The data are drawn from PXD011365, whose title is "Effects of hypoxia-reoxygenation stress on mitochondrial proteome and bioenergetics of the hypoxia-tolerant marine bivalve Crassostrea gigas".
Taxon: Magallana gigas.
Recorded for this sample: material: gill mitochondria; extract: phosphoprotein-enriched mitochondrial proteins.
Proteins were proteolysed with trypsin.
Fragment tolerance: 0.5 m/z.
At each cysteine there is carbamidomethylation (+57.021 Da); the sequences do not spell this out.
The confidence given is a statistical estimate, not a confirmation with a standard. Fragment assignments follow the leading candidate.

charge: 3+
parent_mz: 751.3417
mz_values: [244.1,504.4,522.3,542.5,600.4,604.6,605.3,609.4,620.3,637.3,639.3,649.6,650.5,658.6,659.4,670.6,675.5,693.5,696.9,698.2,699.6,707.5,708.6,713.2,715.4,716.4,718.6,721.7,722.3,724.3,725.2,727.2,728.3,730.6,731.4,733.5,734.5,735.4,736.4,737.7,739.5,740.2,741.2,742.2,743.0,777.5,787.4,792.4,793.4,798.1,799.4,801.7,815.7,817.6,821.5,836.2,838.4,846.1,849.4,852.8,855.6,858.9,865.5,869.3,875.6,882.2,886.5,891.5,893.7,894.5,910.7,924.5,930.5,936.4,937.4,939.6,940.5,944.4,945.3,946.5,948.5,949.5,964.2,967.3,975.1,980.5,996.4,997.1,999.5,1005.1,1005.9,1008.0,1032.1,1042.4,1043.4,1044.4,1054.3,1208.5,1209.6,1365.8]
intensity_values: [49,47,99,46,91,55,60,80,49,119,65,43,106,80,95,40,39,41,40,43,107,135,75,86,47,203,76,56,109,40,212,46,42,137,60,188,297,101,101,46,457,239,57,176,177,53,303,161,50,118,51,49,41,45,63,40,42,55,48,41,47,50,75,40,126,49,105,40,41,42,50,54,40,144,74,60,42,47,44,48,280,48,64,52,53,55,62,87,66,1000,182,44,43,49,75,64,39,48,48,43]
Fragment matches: y_2 (244.1); b_11-H2O++ (600.4); b_13-H2O++ (707.5); b_13++ (716.4); b_7-NH3 (742.2); y_13++ or b_14++ (798.1); y_6 (821.5); y_7 (936.4); y_7 iso1 (937.4); b_16++ (948.5); b_17++ (1005.1); y_11 (1365.8)
Top hit: QPVEM[+15.9949]GTQNTDVDYDWIPK, very likely, 90%
Formula: C98H146N24O35S | Error: -3.1 ppm | Bond coverage: 5 of 18 | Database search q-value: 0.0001 | Residues the ladder does not order: Q1-Q8, N9-V12, Y14-W16, P18-K19